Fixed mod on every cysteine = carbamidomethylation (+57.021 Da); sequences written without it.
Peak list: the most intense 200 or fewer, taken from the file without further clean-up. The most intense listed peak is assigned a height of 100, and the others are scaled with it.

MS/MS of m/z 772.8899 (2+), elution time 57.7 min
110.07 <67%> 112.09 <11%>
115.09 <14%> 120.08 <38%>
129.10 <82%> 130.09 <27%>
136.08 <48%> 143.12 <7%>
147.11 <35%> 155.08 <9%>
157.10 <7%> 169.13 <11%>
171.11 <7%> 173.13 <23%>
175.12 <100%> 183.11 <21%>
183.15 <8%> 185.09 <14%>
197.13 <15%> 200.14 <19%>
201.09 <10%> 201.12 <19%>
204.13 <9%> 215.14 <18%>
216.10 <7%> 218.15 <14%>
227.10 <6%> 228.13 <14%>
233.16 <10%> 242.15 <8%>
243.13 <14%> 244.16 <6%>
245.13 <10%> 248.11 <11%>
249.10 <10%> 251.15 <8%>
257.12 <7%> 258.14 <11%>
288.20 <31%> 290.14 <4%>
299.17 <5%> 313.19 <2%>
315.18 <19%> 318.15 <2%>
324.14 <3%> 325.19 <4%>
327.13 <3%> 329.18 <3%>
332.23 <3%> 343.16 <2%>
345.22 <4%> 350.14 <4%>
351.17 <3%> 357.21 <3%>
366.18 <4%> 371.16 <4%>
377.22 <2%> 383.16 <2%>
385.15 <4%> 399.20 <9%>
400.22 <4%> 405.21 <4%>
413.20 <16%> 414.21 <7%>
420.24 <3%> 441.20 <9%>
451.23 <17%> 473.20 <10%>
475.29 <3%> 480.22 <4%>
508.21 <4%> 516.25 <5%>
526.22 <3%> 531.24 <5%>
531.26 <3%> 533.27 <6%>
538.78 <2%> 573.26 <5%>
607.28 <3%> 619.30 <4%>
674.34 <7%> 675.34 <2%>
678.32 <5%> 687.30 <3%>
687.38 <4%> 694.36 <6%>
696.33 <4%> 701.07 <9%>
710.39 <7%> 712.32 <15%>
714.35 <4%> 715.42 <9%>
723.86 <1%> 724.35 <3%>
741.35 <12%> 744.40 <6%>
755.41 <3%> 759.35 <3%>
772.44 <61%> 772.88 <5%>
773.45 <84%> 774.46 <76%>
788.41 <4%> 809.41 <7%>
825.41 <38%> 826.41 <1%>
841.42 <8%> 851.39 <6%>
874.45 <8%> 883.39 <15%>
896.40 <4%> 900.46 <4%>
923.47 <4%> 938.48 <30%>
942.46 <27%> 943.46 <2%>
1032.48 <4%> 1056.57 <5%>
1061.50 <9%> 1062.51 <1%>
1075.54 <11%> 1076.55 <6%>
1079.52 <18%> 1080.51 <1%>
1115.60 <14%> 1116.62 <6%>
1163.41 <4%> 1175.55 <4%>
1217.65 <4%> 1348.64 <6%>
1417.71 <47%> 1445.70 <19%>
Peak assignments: no ion series assigned
Leading candidate: unknown
Neutral mass: 1543.765 Da

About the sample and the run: Sampled organism(s): Schistosoma mansoni. Cleaved with trypsin.